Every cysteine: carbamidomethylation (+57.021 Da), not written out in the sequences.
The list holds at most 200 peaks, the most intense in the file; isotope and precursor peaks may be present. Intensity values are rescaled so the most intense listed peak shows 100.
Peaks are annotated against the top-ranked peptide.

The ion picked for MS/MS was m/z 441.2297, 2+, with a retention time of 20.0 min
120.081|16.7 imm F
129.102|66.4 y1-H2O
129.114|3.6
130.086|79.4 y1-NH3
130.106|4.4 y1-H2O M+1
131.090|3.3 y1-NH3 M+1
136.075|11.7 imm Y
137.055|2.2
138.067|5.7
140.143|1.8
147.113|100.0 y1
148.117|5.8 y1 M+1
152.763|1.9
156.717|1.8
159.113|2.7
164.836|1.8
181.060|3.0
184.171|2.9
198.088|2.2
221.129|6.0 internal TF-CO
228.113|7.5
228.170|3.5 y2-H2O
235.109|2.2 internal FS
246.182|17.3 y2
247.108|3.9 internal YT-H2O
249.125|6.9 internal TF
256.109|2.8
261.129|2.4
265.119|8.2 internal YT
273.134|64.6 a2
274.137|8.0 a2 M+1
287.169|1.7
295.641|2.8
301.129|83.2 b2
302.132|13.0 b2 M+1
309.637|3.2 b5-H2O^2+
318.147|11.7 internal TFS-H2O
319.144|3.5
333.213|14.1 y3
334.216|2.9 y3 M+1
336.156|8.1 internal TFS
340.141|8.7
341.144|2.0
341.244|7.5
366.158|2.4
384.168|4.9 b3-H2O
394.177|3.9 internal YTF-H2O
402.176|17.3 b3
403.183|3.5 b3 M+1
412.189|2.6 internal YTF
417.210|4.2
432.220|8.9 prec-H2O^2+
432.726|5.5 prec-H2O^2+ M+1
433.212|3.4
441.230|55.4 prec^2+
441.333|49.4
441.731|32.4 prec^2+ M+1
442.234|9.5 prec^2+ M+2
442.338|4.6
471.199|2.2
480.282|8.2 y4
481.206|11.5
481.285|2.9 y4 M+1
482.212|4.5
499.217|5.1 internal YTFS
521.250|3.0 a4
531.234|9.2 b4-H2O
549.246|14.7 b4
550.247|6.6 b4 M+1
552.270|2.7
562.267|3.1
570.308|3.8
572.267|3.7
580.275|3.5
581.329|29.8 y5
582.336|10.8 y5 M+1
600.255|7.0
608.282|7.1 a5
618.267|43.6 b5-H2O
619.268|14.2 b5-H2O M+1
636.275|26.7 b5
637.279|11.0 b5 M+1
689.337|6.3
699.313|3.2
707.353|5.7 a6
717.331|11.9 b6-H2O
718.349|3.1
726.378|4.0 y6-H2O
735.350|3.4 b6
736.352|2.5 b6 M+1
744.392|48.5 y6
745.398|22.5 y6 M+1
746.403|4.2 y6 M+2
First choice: HYTFSVK [high]
Calculated mass: 880.4443 Da
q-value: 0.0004
Protein's organism: Escherichia coli
Termini: one end was not made by the enzyme
Stretches of unproven order: none

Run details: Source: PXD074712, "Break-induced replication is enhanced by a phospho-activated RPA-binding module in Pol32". Species in the dataset: Escherichia coli and Saccharomyces cerevisiae. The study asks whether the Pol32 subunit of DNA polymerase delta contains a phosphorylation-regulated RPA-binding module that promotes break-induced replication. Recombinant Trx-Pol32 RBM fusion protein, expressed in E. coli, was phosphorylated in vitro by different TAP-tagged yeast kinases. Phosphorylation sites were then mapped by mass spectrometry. Recorded for this sample: material: recombinant Trx-Pol32 RBM (aa 248-264) fusion protein expressed in E. coli; treatment: in vitro kinase reaction with TAP-tagged Cdc7. The digesting enzyme was trypsin. MS instrument: Orbitrap Exploris 480 | fragmentation: HCD.